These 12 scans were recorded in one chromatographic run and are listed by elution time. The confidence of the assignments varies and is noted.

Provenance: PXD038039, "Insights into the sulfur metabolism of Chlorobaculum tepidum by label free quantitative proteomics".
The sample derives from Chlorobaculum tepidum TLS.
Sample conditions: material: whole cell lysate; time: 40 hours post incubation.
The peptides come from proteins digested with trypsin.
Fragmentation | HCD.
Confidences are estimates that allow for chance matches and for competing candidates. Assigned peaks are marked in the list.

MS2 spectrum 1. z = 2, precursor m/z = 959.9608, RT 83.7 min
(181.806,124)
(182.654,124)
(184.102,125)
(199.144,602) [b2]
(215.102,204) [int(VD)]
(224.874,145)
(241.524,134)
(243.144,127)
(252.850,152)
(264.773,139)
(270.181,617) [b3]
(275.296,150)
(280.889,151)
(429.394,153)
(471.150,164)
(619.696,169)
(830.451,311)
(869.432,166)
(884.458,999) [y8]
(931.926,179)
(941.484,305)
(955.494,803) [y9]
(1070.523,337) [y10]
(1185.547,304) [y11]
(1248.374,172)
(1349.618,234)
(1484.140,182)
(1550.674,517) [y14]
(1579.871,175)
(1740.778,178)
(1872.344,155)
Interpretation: VVAVDSYDDAPAQQVADR
Match probability: 90%

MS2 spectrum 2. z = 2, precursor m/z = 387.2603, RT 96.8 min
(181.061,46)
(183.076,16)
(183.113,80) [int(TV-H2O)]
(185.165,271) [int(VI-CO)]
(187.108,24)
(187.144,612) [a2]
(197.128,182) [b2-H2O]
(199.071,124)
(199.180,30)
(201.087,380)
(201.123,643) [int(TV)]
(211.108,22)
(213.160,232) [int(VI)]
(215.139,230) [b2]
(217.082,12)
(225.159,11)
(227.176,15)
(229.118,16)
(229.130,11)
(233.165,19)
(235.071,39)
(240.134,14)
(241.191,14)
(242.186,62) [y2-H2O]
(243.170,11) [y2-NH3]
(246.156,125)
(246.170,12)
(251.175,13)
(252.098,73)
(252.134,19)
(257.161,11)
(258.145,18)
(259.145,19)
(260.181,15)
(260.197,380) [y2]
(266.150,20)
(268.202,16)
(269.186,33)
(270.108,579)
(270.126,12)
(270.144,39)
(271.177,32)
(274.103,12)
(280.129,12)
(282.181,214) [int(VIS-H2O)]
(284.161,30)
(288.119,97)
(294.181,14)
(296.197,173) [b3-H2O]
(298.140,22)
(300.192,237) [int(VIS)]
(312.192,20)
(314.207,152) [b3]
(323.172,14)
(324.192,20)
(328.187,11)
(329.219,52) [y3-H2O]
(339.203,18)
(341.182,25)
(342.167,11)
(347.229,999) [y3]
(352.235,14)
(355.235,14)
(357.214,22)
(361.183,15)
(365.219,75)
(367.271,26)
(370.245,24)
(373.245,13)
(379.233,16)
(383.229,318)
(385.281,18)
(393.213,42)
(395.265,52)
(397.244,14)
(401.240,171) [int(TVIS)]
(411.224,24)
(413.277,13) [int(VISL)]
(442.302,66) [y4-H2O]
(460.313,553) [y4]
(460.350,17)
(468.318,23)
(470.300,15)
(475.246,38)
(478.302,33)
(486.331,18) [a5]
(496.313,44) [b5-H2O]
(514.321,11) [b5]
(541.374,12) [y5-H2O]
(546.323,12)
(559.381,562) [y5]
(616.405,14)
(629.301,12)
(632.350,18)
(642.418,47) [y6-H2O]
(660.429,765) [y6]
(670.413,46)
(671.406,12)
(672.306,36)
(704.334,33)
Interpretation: ITVISLK
Match probability: 99%

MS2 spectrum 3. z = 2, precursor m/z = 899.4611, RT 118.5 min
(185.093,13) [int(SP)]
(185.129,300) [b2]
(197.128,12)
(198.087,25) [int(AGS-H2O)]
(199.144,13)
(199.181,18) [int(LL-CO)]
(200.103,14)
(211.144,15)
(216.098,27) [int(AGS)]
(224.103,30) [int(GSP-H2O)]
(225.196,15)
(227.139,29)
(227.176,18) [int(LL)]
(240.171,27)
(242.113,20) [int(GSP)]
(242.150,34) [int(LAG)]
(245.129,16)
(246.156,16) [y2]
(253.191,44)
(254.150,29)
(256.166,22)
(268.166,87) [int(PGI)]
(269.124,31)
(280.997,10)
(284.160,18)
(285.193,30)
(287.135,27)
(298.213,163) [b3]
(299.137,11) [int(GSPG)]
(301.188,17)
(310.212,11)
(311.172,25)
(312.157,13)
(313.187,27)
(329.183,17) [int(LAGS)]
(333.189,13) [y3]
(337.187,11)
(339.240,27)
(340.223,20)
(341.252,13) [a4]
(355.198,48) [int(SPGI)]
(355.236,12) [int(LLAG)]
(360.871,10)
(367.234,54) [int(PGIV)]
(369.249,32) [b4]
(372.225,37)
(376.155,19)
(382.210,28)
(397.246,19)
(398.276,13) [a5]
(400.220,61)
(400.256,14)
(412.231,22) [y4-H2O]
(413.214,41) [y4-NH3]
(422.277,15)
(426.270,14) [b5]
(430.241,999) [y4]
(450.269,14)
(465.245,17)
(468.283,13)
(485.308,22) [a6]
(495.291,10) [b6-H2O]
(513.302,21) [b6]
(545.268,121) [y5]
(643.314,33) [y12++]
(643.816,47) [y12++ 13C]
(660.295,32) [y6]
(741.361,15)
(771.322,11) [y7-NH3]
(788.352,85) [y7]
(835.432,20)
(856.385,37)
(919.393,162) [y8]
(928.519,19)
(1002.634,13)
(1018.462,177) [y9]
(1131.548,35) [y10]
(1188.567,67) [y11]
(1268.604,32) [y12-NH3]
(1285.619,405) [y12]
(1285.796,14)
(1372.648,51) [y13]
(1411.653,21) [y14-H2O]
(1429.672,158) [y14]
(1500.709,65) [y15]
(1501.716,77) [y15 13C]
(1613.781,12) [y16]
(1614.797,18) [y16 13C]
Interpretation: ALLAGSPGIVMQDDPSAR
Match probability: 99%

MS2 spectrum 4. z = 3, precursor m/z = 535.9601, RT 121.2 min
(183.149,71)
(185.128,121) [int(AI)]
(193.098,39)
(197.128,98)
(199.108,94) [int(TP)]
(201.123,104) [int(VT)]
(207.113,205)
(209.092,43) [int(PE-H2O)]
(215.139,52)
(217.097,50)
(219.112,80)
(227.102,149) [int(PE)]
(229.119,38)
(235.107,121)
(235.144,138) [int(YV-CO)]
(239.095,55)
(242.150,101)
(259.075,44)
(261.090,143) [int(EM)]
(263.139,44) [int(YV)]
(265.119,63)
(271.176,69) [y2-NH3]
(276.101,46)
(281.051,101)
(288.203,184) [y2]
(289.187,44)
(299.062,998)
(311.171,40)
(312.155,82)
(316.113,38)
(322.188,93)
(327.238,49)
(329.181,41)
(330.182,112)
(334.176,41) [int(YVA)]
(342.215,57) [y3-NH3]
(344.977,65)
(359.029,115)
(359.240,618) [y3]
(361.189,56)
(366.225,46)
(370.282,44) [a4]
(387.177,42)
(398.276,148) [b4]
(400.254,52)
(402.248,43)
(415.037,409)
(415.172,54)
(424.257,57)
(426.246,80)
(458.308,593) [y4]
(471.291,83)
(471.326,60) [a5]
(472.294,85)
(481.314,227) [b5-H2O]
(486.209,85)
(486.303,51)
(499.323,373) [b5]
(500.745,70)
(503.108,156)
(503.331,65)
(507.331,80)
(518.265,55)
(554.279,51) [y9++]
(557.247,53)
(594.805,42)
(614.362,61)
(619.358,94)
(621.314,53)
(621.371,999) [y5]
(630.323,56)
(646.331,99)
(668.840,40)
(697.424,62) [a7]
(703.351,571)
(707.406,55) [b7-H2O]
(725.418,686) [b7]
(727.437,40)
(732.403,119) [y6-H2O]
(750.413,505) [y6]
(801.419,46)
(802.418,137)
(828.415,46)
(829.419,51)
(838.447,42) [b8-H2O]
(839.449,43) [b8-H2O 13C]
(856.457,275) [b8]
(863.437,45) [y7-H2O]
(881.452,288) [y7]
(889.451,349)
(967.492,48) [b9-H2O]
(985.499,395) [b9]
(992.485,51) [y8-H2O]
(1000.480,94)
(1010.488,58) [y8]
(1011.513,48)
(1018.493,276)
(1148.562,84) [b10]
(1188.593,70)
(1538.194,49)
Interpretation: KGIVTPEMEYVAIR
Match probability: 99%
Further peaks fit a co-eluting peptide: FSLAGIESVGGYHAAK [z=3] - b2 235.11, y3 289.19, y4 426.25, y6 646.33, y7 703.35, y8 802.42, y9 889.45, y10 1018.49, y12 1188.59

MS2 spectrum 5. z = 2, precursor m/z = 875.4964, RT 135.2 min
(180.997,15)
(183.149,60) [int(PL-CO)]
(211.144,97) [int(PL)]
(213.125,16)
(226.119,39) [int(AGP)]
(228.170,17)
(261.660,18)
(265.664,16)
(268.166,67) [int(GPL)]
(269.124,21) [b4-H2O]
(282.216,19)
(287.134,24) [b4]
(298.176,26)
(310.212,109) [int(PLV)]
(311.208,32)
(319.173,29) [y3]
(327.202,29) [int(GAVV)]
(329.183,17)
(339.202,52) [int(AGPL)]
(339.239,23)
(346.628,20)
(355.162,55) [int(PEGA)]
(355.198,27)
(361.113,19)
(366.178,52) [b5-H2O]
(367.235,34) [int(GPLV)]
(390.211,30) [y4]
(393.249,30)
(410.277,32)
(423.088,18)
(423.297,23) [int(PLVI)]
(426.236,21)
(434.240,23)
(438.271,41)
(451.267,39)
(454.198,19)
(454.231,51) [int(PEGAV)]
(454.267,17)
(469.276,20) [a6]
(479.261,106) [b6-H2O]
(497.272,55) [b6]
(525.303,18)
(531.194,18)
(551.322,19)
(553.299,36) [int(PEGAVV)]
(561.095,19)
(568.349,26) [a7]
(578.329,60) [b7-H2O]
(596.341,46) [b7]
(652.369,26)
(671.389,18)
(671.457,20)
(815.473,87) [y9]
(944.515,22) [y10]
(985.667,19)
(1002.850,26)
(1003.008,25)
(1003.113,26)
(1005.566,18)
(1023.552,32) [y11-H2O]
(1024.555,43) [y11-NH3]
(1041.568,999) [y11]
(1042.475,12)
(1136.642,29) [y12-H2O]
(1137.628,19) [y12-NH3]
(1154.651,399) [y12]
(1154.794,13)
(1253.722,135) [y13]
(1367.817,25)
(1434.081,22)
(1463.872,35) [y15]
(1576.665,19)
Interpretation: SAAGPLVIPEGAVVVAGSR
Match probability: 90%

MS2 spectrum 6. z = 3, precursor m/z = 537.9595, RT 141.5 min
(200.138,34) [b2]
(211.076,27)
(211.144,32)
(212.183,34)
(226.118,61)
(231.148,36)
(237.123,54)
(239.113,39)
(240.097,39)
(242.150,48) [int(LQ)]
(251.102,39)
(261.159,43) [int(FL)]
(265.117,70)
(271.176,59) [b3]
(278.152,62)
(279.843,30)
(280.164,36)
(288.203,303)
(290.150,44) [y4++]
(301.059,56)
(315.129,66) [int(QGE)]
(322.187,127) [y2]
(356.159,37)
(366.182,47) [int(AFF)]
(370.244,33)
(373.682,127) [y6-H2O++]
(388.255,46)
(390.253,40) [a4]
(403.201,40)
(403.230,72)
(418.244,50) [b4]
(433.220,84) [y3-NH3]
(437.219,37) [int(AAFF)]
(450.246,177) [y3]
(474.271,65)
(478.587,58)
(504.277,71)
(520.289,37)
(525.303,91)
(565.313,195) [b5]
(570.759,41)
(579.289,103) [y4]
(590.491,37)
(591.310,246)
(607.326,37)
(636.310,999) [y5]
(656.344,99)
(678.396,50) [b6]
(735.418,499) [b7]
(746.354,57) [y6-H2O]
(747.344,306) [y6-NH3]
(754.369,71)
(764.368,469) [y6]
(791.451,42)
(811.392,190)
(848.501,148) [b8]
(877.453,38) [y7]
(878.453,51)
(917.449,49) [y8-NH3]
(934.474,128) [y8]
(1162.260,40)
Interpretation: KAAFFLGLQGEQFR
Match probability: 99%

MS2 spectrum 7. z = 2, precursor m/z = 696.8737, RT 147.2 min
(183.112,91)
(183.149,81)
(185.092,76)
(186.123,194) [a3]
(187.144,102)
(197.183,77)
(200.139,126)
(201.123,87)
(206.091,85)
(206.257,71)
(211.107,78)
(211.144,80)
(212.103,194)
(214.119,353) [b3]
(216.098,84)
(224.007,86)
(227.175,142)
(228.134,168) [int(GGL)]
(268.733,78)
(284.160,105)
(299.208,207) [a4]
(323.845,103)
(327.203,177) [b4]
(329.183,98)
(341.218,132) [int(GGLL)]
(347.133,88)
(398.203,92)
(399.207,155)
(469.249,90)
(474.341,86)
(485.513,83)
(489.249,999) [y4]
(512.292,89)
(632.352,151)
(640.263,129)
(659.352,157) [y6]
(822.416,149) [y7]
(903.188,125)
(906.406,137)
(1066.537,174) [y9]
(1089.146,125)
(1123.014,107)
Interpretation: VGGLLMYGIPNMK
Match probability: 90%

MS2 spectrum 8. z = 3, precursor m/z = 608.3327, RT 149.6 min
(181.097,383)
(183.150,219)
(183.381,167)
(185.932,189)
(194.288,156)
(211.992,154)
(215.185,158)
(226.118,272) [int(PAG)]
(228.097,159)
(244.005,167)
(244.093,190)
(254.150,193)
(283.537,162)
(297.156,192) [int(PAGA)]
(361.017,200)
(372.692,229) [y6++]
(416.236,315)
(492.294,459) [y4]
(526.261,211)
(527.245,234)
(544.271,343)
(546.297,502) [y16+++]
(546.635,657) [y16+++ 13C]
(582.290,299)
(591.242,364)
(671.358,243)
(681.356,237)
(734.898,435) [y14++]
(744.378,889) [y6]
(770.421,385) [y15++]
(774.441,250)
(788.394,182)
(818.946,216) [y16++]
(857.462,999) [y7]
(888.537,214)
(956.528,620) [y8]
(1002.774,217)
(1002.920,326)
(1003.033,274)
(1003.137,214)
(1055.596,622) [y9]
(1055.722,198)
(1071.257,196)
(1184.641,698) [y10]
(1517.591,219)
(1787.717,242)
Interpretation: SVPAGAGVEVVLHDGFLR
Match probability: 99%

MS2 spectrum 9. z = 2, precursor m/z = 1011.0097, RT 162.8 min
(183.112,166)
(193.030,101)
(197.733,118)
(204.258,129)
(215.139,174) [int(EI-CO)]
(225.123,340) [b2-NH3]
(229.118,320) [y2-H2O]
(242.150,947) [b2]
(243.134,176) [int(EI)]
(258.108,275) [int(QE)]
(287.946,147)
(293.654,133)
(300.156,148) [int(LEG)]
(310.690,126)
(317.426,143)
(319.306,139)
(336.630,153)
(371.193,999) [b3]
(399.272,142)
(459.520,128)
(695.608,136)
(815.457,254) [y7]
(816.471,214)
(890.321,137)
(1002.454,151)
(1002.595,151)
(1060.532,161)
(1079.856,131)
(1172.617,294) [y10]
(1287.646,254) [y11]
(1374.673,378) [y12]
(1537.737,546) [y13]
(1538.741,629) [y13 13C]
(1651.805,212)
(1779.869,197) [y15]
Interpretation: LQEIYSDLEDRLEGIEV
Match probability: 90%

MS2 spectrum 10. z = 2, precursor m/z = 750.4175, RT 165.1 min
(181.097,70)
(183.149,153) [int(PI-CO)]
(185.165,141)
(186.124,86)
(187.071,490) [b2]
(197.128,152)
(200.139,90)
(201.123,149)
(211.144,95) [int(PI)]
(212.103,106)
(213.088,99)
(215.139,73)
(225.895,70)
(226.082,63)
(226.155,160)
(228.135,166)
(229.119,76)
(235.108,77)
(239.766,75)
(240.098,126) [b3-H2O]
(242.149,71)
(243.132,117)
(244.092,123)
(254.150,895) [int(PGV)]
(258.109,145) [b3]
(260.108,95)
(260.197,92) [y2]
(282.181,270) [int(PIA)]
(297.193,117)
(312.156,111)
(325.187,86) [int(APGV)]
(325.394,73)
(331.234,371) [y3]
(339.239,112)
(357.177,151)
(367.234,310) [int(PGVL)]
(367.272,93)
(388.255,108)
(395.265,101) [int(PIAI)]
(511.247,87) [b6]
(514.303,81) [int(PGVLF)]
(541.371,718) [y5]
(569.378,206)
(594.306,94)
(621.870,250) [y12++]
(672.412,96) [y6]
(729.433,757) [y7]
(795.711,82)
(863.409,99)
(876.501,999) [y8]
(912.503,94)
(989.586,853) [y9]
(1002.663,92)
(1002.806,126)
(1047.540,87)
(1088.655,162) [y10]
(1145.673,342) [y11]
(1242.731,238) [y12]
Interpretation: GEAPGVLFGMPIAIK
Match probability: 99%

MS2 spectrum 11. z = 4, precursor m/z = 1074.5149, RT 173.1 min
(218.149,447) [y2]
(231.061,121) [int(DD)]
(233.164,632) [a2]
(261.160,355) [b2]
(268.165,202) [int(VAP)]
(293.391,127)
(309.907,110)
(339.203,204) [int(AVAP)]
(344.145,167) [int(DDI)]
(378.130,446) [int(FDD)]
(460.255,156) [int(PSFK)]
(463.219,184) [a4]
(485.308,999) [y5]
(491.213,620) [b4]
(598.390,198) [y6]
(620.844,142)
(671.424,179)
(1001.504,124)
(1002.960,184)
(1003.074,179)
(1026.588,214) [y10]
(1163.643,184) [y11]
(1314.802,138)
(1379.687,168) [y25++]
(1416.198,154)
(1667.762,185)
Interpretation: LFDDIWSGSQM[Oxidation]AVAPSFKVDISEDENAYHLDAELPGIAK
Match probability: 60%
Also possible: anything else [40%]

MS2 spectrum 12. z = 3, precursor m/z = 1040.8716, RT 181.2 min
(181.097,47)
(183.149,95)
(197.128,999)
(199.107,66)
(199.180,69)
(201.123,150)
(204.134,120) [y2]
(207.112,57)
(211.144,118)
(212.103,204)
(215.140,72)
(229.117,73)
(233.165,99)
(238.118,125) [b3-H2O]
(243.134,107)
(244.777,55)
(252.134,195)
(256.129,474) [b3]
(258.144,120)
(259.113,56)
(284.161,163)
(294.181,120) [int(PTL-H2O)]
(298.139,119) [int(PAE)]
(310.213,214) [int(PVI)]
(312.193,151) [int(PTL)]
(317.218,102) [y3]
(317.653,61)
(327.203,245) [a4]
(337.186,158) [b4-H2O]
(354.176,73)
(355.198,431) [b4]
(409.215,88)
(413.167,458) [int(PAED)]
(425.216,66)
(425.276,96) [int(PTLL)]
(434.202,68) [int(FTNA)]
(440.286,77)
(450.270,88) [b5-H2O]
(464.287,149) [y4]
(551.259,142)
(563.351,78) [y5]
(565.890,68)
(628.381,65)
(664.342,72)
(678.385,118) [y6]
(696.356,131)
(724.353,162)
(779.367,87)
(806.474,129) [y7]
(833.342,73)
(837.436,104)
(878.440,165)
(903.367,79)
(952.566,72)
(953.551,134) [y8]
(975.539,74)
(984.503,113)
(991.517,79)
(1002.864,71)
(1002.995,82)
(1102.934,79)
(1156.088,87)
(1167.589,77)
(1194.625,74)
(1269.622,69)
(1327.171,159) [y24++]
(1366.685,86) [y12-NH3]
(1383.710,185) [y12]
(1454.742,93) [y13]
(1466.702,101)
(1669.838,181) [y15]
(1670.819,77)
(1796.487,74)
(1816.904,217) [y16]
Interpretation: SAPVIPAEDPTLLFTNAGMNQFKDVFLGK
Match probability: 99%